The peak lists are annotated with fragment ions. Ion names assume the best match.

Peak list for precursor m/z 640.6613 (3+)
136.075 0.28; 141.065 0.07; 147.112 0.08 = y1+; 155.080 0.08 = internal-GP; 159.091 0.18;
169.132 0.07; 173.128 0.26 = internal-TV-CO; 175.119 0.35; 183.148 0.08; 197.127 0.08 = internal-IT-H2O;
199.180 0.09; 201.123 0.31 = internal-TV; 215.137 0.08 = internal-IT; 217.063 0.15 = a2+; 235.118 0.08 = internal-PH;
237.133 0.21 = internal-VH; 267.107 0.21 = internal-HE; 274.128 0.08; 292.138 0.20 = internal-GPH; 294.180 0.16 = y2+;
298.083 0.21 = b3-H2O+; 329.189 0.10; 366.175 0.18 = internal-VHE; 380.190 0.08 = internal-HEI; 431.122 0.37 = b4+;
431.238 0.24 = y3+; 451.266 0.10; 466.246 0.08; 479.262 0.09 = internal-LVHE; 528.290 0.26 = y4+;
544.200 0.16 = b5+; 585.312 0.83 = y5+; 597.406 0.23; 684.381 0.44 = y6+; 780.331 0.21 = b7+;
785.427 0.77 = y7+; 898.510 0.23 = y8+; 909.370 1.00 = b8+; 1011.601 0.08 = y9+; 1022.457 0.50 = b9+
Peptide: C[Pyro-carbamidomethyl]TADLVHEIITVGPHFK
Conf.: 70%
Other contenders: none in contention
Observed mass: 1918.962 Da

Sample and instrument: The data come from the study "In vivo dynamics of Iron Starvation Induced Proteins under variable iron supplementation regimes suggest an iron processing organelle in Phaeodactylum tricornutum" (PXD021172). The biological material was derived from Phaeodactylum tricornutum. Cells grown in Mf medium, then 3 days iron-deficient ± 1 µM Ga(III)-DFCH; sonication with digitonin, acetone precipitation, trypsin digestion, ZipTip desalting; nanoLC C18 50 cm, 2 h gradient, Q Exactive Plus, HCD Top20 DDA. Recorded for this sample: material: cells. Proteolysis was carried out with trypsin. Note that the instrument was Q Exactive Plus.